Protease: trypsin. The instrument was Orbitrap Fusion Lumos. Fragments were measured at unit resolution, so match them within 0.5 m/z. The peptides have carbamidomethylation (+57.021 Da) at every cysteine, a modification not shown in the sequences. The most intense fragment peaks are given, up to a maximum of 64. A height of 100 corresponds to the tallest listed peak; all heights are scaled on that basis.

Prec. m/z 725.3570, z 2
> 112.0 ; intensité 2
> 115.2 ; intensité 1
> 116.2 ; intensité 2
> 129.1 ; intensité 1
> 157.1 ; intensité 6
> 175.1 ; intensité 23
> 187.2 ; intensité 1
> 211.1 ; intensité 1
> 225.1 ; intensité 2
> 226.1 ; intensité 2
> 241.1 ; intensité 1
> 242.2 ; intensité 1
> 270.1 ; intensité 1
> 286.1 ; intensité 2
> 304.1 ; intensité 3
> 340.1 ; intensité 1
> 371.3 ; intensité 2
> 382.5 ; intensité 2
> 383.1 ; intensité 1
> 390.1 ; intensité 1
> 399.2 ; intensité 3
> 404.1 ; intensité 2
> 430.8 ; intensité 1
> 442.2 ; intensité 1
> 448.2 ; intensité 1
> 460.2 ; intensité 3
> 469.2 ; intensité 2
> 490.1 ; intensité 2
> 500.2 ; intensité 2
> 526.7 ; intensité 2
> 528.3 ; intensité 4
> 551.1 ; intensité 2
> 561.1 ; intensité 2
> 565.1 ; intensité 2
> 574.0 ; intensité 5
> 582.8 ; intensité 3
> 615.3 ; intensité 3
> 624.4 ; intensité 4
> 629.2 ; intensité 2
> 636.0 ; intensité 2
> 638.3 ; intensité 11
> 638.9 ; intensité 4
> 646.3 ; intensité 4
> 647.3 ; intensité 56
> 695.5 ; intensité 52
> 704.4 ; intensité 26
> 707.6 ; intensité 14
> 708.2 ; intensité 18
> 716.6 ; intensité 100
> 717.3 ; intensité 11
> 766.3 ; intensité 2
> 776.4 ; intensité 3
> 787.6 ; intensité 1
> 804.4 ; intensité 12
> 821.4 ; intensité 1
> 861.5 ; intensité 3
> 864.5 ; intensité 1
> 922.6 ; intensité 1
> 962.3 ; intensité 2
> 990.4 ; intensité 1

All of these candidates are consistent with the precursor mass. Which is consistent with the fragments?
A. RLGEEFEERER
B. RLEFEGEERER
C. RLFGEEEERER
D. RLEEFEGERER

(D)

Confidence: 99%
Assigned peaks: 157.1 y1-H2O | 175.1 y1 | 286.1 y2-H2O | 304.1 y2 | 399.2 b3 | 460.2 y3 | 500.2 a4 | 528.3 b4 | 574.0 b9^2 | 638.3 b10^2 or y10-H2O^2 | 646.3 y5 | 647.3 y10^2 | 716.6 parent-H2O^2 | 776.4 a6 | 804.4 b6 | 861.5 b7